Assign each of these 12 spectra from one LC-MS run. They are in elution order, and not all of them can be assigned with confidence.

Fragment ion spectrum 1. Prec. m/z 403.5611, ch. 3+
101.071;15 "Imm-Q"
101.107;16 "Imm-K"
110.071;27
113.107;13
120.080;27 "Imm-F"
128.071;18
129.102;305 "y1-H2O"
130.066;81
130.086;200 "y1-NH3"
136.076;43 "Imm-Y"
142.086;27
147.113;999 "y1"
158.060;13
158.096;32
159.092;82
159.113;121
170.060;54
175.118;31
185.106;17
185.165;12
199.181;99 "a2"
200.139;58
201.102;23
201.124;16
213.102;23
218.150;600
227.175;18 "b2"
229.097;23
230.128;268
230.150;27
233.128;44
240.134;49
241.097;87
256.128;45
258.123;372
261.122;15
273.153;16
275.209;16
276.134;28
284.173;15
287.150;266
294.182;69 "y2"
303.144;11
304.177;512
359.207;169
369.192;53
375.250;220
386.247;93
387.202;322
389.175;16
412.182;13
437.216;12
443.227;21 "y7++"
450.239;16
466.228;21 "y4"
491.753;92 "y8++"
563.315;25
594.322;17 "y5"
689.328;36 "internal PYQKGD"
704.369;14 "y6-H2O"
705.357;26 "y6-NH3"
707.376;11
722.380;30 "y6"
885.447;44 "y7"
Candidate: LLPYQKGDFK, probability 99%
Monoisotopic mass: 1207.6601 Da | Backbone bonds with an ion: 7 of 9 | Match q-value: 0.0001 | Taxon: Akkermansia muciniphila | Residues the ladder does not order: G7-D8

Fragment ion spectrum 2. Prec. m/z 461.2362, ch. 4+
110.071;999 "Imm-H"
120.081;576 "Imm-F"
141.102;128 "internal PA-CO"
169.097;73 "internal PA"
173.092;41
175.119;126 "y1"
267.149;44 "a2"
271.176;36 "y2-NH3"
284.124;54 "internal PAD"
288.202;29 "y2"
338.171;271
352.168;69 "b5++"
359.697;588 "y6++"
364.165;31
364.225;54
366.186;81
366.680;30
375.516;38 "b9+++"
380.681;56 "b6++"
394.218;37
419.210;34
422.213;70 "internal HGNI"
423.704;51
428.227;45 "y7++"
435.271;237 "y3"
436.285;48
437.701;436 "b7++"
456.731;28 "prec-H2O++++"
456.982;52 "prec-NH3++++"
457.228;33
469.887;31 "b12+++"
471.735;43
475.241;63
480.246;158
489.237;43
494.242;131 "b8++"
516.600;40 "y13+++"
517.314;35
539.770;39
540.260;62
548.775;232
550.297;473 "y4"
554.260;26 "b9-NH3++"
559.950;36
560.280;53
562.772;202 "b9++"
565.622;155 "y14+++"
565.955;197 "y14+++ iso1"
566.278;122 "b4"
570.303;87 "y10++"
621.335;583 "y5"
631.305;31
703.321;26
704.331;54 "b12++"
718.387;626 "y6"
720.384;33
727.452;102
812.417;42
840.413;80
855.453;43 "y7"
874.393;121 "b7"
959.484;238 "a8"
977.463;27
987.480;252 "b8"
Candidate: FFRDHGNIHPADFLR, probability 99%
Monoisotopic mass: 1840.9121 Da | Backbone bonds with an ion: 13 of 14 | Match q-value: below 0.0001 | Taxon: Akkermansia muciniphila | Residues the ladder does not order: R3-D4

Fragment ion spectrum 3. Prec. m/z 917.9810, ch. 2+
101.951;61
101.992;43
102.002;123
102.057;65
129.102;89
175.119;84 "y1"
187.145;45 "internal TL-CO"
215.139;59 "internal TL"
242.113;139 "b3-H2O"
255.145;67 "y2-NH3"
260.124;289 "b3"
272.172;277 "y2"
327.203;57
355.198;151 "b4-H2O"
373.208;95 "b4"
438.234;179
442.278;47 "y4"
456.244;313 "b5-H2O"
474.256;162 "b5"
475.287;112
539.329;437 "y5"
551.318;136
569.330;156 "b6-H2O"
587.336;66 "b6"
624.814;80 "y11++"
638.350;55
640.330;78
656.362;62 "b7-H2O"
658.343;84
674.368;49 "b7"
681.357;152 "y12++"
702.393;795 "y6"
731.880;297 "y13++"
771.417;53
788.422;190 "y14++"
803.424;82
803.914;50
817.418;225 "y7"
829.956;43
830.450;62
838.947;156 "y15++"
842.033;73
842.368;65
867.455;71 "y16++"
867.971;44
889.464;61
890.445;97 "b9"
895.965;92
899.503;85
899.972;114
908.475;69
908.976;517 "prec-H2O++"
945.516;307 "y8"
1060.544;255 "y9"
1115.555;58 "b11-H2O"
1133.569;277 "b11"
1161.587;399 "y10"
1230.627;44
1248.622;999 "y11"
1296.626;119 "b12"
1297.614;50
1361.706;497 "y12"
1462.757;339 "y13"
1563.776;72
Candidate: TGTLTLSTDKDYPGIPR, probability 99%
Monoisotopic mass: 1833.9472 Da | Backbone bonds with an ion: 15 of 16 | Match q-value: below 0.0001 | Taxon: Akkermansia muciniphila | Residues the ladder does not order: G14-I15

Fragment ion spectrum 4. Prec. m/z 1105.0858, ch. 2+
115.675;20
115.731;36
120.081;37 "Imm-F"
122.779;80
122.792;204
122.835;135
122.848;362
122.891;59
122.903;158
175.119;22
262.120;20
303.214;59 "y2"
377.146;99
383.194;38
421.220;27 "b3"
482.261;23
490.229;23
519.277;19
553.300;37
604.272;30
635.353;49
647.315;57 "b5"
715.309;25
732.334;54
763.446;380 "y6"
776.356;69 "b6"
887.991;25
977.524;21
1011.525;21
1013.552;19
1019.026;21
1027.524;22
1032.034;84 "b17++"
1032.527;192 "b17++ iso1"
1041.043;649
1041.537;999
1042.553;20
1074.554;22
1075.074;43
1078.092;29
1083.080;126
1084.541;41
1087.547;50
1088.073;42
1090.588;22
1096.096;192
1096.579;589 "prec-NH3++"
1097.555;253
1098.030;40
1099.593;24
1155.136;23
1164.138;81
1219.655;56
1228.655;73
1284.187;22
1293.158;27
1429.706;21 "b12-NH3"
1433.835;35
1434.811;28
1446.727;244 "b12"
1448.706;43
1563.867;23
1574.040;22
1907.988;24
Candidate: RYTPEEKQSVLDFIAERK, probability 90%
Monoisotopic mass: 2208.1539 Da | Backbone bonds with an ion: 6 of 17 | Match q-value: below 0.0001 | Taxon: Akkermansia muciniphila | Residues the ladder does not order: R1-T3, P4-E5, K7-D12, F13-E16

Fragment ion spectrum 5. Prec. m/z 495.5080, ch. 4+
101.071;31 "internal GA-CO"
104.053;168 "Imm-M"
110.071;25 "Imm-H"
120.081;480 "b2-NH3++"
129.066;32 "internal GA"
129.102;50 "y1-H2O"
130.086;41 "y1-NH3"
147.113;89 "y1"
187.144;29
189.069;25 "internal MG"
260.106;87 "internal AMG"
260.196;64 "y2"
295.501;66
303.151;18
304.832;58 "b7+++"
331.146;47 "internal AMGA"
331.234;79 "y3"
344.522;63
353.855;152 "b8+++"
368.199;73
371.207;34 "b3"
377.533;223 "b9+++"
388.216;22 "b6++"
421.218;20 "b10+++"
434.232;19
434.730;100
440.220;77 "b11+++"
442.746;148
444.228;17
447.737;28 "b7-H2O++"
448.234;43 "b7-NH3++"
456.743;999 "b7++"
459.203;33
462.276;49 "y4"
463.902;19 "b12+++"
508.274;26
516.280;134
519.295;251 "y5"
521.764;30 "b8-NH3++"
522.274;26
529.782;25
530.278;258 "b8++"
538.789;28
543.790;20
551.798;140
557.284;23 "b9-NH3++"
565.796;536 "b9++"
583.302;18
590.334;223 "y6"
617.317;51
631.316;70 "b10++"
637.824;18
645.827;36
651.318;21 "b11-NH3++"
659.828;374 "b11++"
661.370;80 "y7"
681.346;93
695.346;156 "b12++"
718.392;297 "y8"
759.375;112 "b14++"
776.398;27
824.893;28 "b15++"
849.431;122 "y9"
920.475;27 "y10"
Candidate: RVDRFTHFAMGAAGMALK, probability 99%
Monoisotopic mass: 1978.0029 Da | Backbone bonds with an ion: 13 of 17 | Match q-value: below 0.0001 | Taxon: Akkermansia muciniphila | Residues the ladder does not order: R1-D3, R4-T6

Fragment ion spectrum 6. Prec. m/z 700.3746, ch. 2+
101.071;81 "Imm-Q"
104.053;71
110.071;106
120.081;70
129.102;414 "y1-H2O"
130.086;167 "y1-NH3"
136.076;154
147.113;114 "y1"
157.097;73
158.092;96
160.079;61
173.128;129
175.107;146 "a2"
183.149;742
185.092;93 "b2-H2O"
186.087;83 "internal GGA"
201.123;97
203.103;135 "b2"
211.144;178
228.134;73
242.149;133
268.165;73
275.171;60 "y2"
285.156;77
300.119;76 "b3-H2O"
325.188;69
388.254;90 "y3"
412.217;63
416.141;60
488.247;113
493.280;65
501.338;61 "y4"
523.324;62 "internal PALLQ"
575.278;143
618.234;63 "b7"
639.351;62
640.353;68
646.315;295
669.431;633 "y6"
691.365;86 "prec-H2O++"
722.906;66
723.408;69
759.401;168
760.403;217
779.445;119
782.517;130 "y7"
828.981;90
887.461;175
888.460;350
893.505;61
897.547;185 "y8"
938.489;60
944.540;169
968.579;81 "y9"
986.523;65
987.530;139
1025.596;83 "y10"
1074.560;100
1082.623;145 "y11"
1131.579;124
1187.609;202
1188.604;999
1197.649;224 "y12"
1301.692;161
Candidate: TTDGGADIPALLQK, probability 99%
Monoisotopic mass: 1398.7355 Da | Backbone bonds with an ion: 11 of 13 | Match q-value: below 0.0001 | Taxon: Akkermansia muciniphila | Residues the ladder does not order: P9-A10

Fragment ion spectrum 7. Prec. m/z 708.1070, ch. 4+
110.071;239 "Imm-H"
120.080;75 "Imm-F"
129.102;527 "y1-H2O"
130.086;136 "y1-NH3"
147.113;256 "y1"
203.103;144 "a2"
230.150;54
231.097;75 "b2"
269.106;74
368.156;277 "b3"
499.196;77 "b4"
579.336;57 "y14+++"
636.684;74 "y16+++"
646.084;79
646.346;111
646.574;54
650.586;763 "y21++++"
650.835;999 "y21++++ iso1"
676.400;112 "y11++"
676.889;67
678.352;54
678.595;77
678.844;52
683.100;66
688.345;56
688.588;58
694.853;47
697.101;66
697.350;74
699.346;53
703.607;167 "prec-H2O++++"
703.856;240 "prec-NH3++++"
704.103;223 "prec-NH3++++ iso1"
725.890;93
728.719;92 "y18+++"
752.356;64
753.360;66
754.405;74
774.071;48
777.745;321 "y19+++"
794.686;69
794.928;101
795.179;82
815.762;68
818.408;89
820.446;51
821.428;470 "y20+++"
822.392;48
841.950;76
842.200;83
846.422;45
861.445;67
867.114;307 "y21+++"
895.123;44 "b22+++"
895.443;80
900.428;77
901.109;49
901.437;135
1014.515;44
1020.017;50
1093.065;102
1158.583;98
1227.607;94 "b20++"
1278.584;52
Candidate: TEHMFFEGDRIDFVREMILSTKK, probability 90%
Monoisotopic mass: 2828.3990 Da | Backbone bonds with an ion: 9 of 22 | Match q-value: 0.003 | Taxon: Akkermansia muciniphila | Residues the ladder does not order: T1-E2, F6-E7, G8-D9, R10-D12, F13-S20, T21-K22

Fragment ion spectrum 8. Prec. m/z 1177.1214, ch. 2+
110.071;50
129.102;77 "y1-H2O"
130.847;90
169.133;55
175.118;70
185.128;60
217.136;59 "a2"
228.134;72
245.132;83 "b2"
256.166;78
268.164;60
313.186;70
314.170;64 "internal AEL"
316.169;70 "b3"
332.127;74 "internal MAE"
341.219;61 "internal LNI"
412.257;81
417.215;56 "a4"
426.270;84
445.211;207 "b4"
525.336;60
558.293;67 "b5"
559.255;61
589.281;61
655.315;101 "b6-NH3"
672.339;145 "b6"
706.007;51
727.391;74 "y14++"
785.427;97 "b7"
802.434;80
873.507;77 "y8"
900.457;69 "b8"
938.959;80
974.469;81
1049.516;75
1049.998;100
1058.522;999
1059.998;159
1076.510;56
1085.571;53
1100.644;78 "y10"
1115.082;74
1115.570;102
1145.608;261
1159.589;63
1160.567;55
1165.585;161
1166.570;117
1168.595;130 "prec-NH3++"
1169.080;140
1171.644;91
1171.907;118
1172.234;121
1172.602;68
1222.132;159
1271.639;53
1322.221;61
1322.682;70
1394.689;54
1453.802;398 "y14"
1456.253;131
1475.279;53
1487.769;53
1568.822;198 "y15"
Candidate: IMAELNIDPNAANLANESLVLK, probability 90%
Monoisotopic mass: 2352.2359 Da | Backbone bonds with an ion: 9 of 21 | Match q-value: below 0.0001 | Taxon: Akkermansia muciniphila | Residues the ladder does not order: I1-M2, P9-A12, N13-L14, A15-K22

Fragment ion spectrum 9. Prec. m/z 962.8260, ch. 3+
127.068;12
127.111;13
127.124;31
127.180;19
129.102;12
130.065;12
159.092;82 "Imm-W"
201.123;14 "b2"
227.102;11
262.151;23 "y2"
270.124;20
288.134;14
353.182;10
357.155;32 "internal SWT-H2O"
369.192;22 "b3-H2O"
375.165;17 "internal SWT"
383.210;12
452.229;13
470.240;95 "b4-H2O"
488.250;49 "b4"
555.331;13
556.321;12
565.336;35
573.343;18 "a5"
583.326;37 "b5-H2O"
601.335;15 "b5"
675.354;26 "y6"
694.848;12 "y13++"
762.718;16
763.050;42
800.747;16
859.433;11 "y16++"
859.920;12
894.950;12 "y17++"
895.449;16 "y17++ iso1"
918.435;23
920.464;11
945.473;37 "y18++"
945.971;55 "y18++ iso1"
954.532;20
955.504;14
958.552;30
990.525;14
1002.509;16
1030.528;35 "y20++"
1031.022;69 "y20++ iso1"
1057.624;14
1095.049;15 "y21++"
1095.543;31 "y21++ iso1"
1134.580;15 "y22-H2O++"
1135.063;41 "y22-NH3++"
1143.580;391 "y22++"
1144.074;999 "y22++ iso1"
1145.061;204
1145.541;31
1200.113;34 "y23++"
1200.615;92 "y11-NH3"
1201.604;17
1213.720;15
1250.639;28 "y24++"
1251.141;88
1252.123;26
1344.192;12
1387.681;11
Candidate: LSWTLPEGITATVEGNQLSVDRAGESR, probability 90%
Monoisotopic mass: 2885.4519 Da | Backbone bonds with an ion: 12 of 26 | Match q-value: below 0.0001 | Taxon: Akkermansia muciniphila | Residues the ladder does not order: L1-S2, G8-I9, T12-E14, G15-D21, R22-E25, S26-R27

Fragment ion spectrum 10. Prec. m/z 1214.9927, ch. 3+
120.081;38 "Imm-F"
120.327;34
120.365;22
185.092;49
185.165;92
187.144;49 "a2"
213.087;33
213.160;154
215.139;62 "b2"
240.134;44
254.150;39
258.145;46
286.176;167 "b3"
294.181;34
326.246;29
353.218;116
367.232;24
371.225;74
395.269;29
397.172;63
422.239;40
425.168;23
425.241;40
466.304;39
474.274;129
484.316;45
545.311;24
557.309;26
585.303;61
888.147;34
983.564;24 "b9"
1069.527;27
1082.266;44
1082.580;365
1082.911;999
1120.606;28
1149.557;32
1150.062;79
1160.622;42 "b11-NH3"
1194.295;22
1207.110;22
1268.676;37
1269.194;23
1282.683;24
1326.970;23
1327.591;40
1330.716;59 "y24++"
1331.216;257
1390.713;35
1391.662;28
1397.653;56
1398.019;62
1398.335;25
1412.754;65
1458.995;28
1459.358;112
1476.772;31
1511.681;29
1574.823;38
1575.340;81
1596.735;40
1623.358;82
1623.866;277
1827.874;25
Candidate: TIALPPVQYPPFPPVLPTRPAEGAMTHIYELAR, probability 60%

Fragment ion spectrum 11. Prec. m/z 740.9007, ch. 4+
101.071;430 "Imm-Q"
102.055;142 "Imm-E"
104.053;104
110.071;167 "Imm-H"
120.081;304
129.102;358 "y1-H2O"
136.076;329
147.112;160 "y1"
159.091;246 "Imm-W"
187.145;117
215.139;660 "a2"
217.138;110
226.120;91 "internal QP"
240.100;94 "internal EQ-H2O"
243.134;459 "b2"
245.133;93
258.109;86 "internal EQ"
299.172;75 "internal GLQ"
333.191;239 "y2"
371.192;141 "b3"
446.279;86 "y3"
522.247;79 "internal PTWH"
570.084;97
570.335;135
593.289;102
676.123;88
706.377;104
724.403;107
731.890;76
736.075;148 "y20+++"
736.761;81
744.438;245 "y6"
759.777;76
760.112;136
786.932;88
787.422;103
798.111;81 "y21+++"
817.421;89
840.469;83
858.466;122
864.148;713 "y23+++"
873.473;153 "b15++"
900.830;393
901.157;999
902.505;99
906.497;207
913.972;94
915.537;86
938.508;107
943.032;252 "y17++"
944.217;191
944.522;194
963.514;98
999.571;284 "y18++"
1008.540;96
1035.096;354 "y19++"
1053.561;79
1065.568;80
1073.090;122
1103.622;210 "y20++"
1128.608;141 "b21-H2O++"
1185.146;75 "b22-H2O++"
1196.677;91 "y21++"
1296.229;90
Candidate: LEQPTWHALAESLRLSPSSLGLQLWK, probability 90%
Monoisotopic mass: 2959.5920 Da | Backbone bonds with an ion: 12 of 25 | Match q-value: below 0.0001 | Taxon: Akkermansia muciniphila | Residues the ladder does not order: L1-E2, P4-T5, A10-L15, S16-L20, G21-Q23

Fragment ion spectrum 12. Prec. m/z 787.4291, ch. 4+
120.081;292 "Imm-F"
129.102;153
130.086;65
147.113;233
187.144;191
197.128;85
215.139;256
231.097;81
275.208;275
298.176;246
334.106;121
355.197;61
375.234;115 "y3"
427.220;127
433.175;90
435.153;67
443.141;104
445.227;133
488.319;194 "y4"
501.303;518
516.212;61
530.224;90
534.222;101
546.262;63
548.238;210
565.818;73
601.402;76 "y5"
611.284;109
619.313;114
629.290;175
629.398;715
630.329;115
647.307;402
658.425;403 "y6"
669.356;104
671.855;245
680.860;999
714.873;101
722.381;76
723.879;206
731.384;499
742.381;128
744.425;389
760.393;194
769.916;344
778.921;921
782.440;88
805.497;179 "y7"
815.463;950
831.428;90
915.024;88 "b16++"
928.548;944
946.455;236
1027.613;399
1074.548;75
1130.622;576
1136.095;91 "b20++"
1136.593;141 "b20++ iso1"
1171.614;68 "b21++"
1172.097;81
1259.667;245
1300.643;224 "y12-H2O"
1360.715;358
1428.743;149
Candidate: AVVMLQKEFIDRILATPDDDAFGLLSLR, probability 90%
Monoisotopic mass: 3145.6846 Da | Backbone bonds with an ion: 7 of 27 | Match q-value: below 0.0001 | Taxon: Akkermansia muciniphila | Residues the ladder does not order: A1-T16, P17-D20, S26-R28

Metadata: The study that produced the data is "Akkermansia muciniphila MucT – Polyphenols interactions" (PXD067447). Sample species: Akkermansia muciniphila ATCC BAA-835. Conditions of this sample: strain: MucT (ATCC BAA-835); material: cells; medium: basal medium; treatment: vehicle control; time: 21 h. The enzyme used for digestion was trypsin. Spectra were acquired by HCD fragmentation; the instrument was Orbitrap Exploris 480.